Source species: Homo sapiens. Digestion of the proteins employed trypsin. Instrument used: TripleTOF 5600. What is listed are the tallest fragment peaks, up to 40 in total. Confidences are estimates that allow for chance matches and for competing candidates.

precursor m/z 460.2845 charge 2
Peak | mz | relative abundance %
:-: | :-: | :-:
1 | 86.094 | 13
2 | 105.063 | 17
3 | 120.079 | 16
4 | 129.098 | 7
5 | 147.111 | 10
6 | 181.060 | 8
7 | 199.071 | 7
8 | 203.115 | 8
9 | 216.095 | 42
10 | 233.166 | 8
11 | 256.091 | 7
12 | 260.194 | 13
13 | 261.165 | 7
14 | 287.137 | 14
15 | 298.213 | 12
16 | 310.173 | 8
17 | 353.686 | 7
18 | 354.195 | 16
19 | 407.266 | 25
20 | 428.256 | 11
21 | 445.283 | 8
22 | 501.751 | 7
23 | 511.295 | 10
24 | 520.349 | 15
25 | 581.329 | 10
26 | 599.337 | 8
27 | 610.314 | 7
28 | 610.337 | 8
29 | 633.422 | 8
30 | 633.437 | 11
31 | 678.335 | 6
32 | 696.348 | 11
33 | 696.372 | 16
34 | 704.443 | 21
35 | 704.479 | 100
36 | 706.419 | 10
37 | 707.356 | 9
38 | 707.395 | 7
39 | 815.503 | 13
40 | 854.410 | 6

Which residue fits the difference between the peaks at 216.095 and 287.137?
For a gap of 71.042, the match is alanine (A), with residue mass 71.037.

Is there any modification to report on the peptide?
None to report.

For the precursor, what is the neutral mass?
918.554 Da, i.e. (m/z − 1.00728) × 2.

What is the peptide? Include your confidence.
SQALLFIK
Certainty: 0.99

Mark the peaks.
imm. L/I 86.09, imm. F 120.08, y1 147.11, b2-NH3 199.07, b2 216.10, y2 260.19, b3 287.14, int. ALL 298.21, y3 407.27, int. ALLF 445.28, y4 520.35, y5 633.44, y6 704.48, y7-NH3 815.50

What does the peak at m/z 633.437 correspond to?
m/z 633.437 is assigned as y5, that is, the last 5 residues (LLFIK), charge 1+.

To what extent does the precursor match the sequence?
Expected m/z 460.2842; deviation +0.6 ppm.

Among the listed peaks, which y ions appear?
y1, y2, y3, y4, y5 and y6.

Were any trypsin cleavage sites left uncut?
Missed sites: 0.